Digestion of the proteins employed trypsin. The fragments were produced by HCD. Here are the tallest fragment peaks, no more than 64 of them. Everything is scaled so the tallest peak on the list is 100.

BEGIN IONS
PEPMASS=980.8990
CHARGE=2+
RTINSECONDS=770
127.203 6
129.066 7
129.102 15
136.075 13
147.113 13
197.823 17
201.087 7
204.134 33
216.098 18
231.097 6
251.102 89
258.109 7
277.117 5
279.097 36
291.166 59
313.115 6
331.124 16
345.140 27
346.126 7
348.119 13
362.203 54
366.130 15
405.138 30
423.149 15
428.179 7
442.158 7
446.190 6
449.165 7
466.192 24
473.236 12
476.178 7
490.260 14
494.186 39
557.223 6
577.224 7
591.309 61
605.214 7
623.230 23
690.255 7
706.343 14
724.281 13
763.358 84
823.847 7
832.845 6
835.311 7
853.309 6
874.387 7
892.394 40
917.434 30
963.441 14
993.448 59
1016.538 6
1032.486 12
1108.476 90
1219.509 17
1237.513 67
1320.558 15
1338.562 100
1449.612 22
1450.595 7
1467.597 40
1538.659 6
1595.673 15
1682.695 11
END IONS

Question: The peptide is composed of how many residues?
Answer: Peptide length = 19 residues.

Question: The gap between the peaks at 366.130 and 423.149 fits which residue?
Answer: A difference of 57.019 is observed; it matches glycine (G), residue mass 57.021.

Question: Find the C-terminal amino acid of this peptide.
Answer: K, that is, lysine.

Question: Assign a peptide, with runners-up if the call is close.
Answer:
1. DYSGAETEDTEGDTQASGK	confident, 99%

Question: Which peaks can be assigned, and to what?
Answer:
- y1, 147.113
- y2, 204.134
- y3, 291.166
- y4, 362.203
- y5, 490.260
- y6, 591.309
- y7, 706.343
- y8, 763.358
- y9, 892.394
- y10, 993.448
- y11, 1108.476
- y12, 1237.513
- y13, 1338.562
- y14, 1467.597
- y15, 1538.659
- y16, 1595.673
- y17, 1682.695
- b2, 279.097
- b3, 366.130
- b4, 423.149
- b5, 494.186
- b6, 623.230
- b7, 724.281
- b8, 853.309
- y1-H2O, 129.102
- y5-NH3, 473.236
- y9-H2O, 874.387
- y12-H2O, 1219.509
- y13-H2O, 1320.558
- y14-H2O, 1449.612
- y14-NH3, 1450.595
- y17-H2O++, 832.845
- b3-H2O, 348.119
- b4-H2O, 405.138
- b5-H2O, 476.178
- b6-H2O, 605.214
- b8-H2O, 835.311
- a2, 251.102
- a5, 466.192
- internal GA, 129.066
- internal AE, 201.087
- internal SGA, 216.098
- internal ET, 231.097
- internal GAE, 258.109
- internal DTQ, 345.140
- internal TED, 346.126
- immonium Y, 136.075

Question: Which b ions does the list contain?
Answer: b2, b3, b4, b5, b6, b7 and b8.

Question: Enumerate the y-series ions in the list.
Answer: y1, y2, y3, y4, y5, y6, y7, y8, y9, y10, y11, y12, y13, y14, y15, y16 and y17.

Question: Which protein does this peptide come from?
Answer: Cytoplasmic dynein 1 intermediate chain 2 (Dync1i2, A0A2B4RD32), residues 224 to 242.

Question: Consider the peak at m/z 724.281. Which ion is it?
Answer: The peak at m/z 724.281 is the ion b7, which here means the first 7 residues (DYSGAET), charge 1+.